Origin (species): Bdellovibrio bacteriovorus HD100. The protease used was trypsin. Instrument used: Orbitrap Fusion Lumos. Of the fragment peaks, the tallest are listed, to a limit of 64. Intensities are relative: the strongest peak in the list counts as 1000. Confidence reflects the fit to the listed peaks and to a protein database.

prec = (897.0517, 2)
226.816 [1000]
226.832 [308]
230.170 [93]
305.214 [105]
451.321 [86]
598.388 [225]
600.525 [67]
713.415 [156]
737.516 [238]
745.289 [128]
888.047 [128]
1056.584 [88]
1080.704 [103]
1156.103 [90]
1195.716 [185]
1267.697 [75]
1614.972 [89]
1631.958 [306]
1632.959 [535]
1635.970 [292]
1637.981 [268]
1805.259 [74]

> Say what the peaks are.
305.214 intact tag, 451.321 y1+, 598.388 y2+, 713.415 y3+, 737.516 b1+, 888.047 prec-H2O++, 1056.584 y6+, 1195.716 b5+

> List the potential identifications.
(tmtpro)-K(tmtpro)TLEDFK(tmtpro)
How sure: 98%

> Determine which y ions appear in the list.
y1, y2, y3 and y6.

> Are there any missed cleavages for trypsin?
1 missed: after K1.

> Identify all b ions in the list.
b1 and b5.